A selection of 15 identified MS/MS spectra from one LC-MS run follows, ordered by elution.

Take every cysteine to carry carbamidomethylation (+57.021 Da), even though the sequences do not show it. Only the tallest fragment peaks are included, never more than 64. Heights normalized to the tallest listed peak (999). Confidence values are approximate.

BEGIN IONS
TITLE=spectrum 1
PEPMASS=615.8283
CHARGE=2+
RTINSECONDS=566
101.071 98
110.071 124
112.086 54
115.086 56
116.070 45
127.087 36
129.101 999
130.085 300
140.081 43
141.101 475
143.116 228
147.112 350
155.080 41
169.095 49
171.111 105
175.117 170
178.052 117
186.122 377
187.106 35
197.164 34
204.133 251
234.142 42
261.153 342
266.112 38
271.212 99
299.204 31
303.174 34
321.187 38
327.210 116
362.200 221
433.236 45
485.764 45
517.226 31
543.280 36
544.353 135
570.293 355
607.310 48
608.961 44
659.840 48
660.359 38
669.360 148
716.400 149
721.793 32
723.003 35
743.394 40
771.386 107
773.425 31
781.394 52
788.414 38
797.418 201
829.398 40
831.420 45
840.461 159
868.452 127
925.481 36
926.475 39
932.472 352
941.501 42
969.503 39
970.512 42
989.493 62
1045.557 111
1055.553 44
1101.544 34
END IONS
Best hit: GIRQDVQATGGK with an M+1 precursor
Estimated probability: 90%
Next best: n/a
Matched peaks:
Imm-Q	101.071
Imm-R-NH3	112.086
y1-H2O	129.101
y1-NH3	130.085
a2	143.116
y1	147.112
b2	171.111
y2-H2O	186.122
y2-NH3	187.106
y2	204.133
y3	261.153
b3	327.210
y4	362.200
y5	433.236
y6-H2O	543.280
b5	570.293
y7	660.359
b6	669.360
b7	797.418
a8	840.461
b8	868.452
a9	941.501
b9	969.503
b9 M+1	970.512

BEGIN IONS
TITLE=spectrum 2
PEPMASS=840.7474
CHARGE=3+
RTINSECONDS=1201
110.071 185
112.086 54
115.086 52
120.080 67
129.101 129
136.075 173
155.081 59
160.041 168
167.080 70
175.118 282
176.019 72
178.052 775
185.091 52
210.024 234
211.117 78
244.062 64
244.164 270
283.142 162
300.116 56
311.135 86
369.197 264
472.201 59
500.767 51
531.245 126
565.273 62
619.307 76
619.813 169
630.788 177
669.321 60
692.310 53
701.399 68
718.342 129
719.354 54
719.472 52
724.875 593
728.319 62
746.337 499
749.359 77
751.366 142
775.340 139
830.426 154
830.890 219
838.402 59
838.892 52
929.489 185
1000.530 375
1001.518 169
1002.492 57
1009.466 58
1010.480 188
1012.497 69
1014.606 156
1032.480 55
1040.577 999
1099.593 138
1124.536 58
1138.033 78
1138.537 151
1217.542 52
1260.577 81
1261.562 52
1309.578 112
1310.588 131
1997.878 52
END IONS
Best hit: RATSDAGSPSATDTTVAVETRAEPK with an M+2 precursor
Estimated probability: 90%
Next best: n/a
Matched peaks:
Imm-R-NH3	112.086
y1-H2O	129.101
b2-NH3	211.117
y2	244.164
int PSATD	472.201
y9^2	500.767
b5	531.245
y6	701.399
a8	718.342
b8-H2O	728.319
b8	746.337
y7	830.426
y16^2	838.402
y8	929.489
y9	1000.530
y10	1099.593
b23^2	1138.033
b23^2 M+1	1138.537
b13	1217.542

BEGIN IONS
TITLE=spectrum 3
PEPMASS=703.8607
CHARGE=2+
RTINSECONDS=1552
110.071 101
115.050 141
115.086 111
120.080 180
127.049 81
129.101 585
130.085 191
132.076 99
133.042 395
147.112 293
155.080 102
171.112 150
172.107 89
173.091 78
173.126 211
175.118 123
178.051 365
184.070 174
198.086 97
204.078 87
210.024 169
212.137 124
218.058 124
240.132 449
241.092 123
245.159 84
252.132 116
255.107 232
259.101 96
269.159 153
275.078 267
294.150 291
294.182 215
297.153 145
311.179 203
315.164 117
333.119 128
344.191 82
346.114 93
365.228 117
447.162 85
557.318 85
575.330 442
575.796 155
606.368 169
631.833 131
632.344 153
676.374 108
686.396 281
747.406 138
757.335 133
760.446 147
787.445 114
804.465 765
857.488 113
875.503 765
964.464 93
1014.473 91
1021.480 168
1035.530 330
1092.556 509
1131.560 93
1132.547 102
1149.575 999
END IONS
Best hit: GSIGGCATPGRVFK
Estimated probability: 99%
Next best: n/a
Matched peaks:
int GG	115.050
Imm-F	120.080
b2-H2O	127.049
y1-H2O	129.101
y1-NH3	130.085
Imm-C(cam)	133.042
y1	147.112
int PG	155.080
int IG	171.112
int AT	173.091
int GC	218.058
b3-H2O	240.132
int GGC	275.078
y2	294.182
b4-H2O	297.153
int PGR	311.179
b4	315.164
int CAT	333.119
int GGCA	346.114
int PGRVF	557.318
y5	606.368
y12^2	631.833
y6-NH3	686.396
y7-NH3	787.445
y7	804.465
y8-H2O	857.488
y8	875.503
b11	1014.473
y9	1035.530
y10	1092.556
y11-H2O	1131.560
y11-NH3	1132.547
y11	1149.575

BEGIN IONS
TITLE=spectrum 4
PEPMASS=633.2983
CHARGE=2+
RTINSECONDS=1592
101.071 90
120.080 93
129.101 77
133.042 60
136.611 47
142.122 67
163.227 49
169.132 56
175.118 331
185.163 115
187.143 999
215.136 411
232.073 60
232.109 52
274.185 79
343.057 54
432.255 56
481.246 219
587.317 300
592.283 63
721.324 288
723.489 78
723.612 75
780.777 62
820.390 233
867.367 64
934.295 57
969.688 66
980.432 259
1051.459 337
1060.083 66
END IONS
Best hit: TLACVECKER
Estimated probability: 99%
Next best: n/a
Matched peaks:
Imm-C(cam)	133.042
y1	175.118
a2	187.143
b2	215.136
int AC	232.073
y3	432.255
y4	592.283
y5	721.324
y6	820.390
y7	980.432
y8	1051.459

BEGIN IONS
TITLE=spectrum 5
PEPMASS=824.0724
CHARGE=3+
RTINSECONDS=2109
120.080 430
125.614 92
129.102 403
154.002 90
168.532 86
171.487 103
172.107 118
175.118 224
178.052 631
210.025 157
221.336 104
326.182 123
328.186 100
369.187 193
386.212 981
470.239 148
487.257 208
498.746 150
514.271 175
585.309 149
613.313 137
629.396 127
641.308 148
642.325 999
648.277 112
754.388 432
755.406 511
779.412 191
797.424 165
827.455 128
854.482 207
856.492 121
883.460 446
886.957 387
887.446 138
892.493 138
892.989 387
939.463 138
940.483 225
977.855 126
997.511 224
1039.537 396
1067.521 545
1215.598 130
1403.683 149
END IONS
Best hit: RGGQGGGALAGGGAFGGGSGGGALGAGAPGGR with an M+1 precursor
Estimated probability: 90%
Next best: n/a
Matched peaks:
Imm-F	120.080
y1	175.118
y4-NH3	369.187
y4	386.212
b12^2	470.239
b13^2	498.746
y6	514.271
y7	585.309
a8	613.313
b8	641.308
y8	642.325
b9	754.388
y9	755.406
y11	883.460
b12	939.463
y12	940.483
y13	997.511
b14	1067.521

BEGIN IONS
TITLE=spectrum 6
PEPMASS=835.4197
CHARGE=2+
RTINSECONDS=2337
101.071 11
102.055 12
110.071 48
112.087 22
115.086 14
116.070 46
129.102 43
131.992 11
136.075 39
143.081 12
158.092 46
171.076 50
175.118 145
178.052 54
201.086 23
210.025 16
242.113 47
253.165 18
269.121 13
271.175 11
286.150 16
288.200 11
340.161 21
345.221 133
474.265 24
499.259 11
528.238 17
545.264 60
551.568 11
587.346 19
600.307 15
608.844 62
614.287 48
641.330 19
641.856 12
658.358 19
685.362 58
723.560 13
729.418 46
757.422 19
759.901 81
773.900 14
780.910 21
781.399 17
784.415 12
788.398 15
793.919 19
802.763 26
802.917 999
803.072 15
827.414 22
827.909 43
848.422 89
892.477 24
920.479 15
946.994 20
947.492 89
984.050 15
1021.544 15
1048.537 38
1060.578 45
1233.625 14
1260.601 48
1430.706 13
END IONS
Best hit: STAERIVYGAM(+15.99)EGLR with an M+1 precursor
Estimated probability: 99%
Next best: n/a
Matched peaks:
Imm-E	102.055
Imm-R-NH3	112.087
Imm-Y	136.075
y1-NH3	158.092
b2-H2O	171.076
y1	175.118
b3-H2O	242.113
y2-NH3	271.175
y2	288.200
y3	345.221
y4	474.265
b5-NH3	528.238
b5	545.264
y7-CH4SO	685.362
a7	729.418
b7	757.422
parent-CH4SO^2	802.917
y8-CH4SO	848.422
b8	920.479
y9-CH4SO	947.492
b10	1048.537
y10-CH4SO	1060.578

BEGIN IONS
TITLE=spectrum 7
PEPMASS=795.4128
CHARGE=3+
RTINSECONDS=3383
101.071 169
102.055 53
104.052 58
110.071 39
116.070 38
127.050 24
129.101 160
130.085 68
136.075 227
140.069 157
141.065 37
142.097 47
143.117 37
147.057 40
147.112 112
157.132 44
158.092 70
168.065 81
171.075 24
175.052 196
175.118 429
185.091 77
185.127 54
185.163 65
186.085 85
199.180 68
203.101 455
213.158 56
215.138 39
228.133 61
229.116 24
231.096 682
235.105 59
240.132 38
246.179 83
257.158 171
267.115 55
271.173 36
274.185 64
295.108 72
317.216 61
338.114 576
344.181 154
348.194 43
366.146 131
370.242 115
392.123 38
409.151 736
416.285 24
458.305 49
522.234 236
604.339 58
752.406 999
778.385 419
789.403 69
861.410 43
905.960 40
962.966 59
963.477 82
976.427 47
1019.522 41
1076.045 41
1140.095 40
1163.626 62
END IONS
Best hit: TEIIDSTESELGGYKDVQVAVK with an M+3 precursor
Estimated probability: 85%
Next best: something unlisted (confidence 15%)
Matched peaks:
Imm-Q	101.071
Imm-E	102.055
y1-H2O	129.101
y1-NH3	130.085
Imm-Y	136.075
y1	147.112
a2	203.101
int LGG	228.133
b2	231.096
y2	246.179
y3	317.216
b3	344.181
y4	416.285
y18^2	962.966
y18^2 M+1	963.477
b9	976.427
y19^2	1019.522
y20^2	1076.045
y11	1163.626

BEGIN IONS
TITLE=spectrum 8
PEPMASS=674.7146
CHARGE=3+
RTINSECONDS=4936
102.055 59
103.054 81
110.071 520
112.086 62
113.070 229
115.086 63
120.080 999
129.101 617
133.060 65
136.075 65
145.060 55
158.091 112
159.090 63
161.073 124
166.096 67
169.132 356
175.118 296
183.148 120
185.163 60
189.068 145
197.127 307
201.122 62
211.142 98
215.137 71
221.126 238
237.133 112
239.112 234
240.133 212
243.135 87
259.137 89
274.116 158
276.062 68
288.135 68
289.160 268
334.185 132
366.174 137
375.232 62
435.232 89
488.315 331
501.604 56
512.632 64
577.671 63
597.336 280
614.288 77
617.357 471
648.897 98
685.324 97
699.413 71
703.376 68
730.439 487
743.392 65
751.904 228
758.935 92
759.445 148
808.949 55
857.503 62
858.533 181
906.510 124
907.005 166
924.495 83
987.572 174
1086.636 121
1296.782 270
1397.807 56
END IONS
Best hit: (+43.01)-TFPVHTPIVEKIELVTR
Estimated probability: 90%
Next best: n/a
Matched peaks:
Imm-E	102.055
Imm-H	110.071
Imm-R-NH3	112.086
Imm-F	120.080
b1	145.060
y1-NH3	158.091
int PV-CO	169.132
y1	175.118
int PI-CO	183.148
int PV	197.127
int VT	201.122
int PI	211.142
int VH	237.133
int HT	239.112
y2-NH3	259.137
b2-H2O	274.116
int PVH	334.185
y3	375.232
int PVHT	435.232
y4	488.315
y15^3	577.671
y5	617.357
y11^2	648.897
y12^2	699.413
y6	730.439
y13-H2O^2	758.935
y7	858.533
y8	987.572
y9	1086.636
y11	1296.782

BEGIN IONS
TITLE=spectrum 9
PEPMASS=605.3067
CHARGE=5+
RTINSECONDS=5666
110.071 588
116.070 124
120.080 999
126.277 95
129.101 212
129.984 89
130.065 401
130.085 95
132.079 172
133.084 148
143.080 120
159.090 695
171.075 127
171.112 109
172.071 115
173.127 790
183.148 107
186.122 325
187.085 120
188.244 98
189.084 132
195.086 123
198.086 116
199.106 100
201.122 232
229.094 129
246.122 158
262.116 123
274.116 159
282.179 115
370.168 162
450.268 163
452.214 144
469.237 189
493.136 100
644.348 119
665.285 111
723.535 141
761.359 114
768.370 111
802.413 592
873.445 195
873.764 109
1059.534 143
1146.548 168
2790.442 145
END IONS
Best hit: STFNNTIVSITDPTGNVISWASAGHVGFK with an M+2 precursor
Estimated probability: 90%
Next best: n/a
Matched peaks:
Imm-H	110.071
Imm-F	120.080
y1-H2O	129.101
y1-NH3	130.085
Imm-W	159.090
b2-H2O	171.075
int PT-CO	171.112
int GN	172.071
int SI-CO	173.127
b2	189.084
int GH	195.086
int PT	199.106
int SI	201.122
int SW-CO	246.122
int FN	262.116
int SW	274.116
int PTGN	370.168
y4	450.268
int PTGNV	469.237
y6	644.348
b6	665.285
b7-NH3	761.359
y8	802.413
y9	873.445
y10	1059.534
y11	1146.548

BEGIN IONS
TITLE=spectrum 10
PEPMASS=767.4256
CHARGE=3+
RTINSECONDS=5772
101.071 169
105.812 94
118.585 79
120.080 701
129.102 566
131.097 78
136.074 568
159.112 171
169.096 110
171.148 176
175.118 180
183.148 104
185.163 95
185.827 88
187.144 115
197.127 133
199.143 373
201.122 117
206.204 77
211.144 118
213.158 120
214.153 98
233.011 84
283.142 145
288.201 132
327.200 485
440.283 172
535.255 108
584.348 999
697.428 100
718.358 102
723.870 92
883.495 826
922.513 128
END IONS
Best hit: VVQIVSDGFGSLTLGELPAQLR with an M+1 precursor
Estimated probability: 90%
Next best: n/a
Matched peaks:
Imm-Q	101.071
Imm-F	120.080
int PA	169.096
a2	171.148
y1	175.118
int LP-CO	183.148
int IV-CO	185.163
b2	199.143
int SL	201.122
int LP	211.144
int IV	213.158
y2	288.201
b3	327.200
b4	440.283
y5	584.348
y6	697.428
y8	883.495

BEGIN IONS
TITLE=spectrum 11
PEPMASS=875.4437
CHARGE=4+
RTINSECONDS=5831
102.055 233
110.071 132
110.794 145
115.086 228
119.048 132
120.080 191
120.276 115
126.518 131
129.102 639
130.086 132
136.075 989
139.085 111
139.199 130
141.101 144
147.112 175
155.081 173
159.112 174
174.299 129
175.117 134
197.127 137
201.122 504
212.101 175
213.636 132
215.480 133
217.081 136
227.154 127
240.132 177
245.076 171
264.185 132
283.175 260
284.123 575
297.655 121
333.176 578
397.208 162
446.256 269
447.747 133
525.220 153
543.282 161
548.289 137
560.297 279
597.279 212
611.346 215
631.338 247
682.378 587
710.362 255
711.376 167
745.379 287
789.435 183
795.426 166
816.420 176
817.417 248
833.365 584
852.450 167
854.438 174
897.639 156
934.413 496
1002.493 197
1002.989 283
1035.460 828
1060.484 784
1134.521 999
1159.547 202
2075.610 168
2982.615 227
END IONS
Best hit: AAPADLEALLASEIEPGKTVQAYVDEANANLGEK with an M+1 precursor
Estimated probability: 90%
Next best: n/a
Matched peaks:
Imm-E	102.055
a2	115.086
y1-H2O	129.102
y1-NH3	130.086
Imm-Y	136.075
y1	147.112
b3	240.132
int PGK	283.175
int PAD	284.123
y3	333.176
int PADL	397.208
y4	446.256
y5-NH3	543.282
y5	560.297
int PADLEA	597.279
int PGKTVQ	611.346
y6	631.338
y7	745.379
y8	816.420
y8 M+1	817.417
b9	852.450
y19^2	1002.493
y19^2 M+1	1002.989
y10	1060.484
y11	1159.547

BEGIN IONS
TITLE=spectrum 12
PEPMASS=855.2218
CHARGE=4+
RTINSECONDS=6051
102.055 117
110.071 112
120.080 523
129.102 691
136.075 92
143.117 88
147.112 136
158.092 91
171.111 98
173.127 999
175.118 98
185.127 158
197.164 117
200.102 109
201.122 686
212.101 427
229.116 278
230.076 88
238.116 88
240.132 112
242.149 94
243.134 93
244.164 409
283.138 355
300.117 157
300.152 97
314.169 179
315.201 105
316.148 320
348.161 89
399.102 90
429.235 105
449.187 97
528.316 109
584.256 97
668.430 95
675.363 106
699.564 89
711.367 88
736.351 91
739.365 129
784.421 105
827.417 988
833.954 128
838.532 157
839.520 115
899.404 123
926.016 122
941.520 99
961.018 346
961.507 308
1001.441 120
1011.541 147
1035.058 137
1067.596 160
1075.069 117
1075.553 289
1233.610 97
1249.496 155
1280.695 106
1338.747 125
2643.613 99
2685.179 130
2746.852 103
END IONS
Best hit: KILAELAVNDPNAFAALVEVAQKALPSDVNAPK with an M+1 precursor
Estimated probability: 90%
Next best: n/a
Matched peaks:
Imm-E	102.055
Imm-F	120.080
y1-H2O	129.102
y1	147.112
y2	244.164
int PNA	283.138
int PSD	300.117
int EVA	300.152
int LAE	314.169
y3	315.201
y5	528.316
b6	668.430
b13^2	675.363
b15^2	784.421
y8	827.417
b8	838.532
b18^2	926.016
y10	1011.541
b10	1067.596

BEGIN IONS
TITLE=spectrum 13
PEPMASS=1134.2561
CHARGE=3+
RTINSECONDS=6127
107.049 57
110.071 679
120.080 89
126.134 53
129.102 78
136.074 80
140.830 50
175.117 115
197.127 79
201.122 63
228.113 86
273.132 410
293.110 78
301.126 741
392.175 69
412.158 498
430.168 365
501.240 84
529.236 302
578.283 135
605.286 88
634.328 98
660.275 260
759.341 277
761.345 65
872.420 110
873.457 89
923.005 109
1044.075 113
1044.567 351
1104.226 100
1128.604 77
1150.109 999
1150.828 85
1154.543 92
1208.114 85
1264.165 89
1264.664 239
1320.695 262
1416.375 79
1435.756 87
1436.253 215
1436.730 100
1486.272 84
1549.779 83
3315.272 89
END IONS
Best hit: HYEVMVILDPDLEERSVSPLIENFLSVVR with an M+2 precursor
Estimated probability: 90%
Next best: n/a
Matched peaks:
Imm-H	110.071
Imm-F	120.080
Imm-Y	136.074
y1	175.117
int LS	201.122
a2	273.132
int YE	293.110
b2	301.126
int YEV	392.175
b3-H2O	412.158
b3	430.168
a4	501.240
b4	529.236
b5	660.275
b6	759.341
b7	872.420
y16^2	923.005
y18^2	1044.075
y20^2	1150.109
y22^2	1264.165
y22^2 M+1	1264.664
y23^2	1320.695
y25^2	1435.756
y25^2 M+1	1436.253

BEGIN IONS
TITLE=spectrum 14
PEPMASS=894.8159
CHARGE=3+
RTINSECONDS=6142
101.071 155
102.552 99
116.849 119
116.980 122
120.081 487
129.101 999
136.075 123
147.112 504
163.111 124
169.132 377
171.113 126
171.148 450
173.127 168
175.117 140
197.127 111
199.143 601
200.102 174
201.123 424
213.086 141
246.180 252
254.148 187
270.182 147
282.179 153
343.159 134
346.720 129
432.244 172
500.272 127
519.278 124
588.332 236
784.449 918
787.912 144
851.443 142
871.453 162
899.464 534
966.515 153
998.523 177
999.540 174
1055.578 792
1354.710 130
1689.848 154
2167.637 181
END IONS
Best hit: VVATEWNVVESLVSLGVDPVGVADVK with an M+1 precursor
Estimated probability: 90%
Next best: n/a
Matched peaks:
y1-H2O	129.101
y1	147.112
int PV-CO	169.132
int VA	171.113
a2	171.148
int SL-CO	173.127
int PV	197.127
b2	199.143
int SL	201.123
int DP	213.086
y2	246.180
int PVG	254.148
b3	270.182
int GVAD	343.159
y4	432.244
b5	500.272
y11-H2O^2	519.278
y6	588.332
y8	784.449
b8	899.464
b9	998.523
y11	1055.578

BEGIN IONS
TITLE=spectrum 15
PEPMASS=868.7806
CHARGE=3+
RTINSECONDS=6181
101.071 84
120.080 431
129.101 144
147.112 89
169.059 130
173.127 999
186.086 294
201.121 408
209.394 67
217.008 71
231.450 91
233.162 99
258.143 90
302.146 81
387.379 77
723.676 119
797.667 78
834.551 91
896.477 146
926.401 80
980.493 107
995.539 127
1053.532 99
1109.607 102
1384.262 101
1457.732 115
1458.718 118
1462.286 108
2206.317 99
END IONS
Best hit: SIGQLFASATTEMSALVHDEIALAK with an M+1 precursor
Estimated probability: 90%
Next best: n/a
Matched peaks:
Imm-Q	101.071
Imm-F	120.080
y1-H2O	129.101
y1	147.112
a2	173.127
int GQ	186.086
b2	201.121
b3	258.143
y8	896.477
b19^2	980.493
y9	995.539

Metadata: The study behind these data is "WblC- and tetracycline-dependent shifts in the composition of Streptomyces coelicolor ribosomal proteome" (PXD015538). The biological source of the sample is Streptomyces coelicolor A3(2). YEME cultures treated with 0.25 µg/ml tetracycline for 2 h; 70S ribosomes purified by sucrose gradient, urea denatured, reduced, alkylated, trypsin digested, C18 cleaned; nanoLC C18 100 min gradient, Q Exactive HCD, label-free quantification in MaxQuant. The sample: strain: A3(2); material: 70S ribosome fraction; genotype: wild type; treatment: untreated. The proteins had been digested by trypsin. Fragment spectra were generated by HCD and measured on Q Exactive.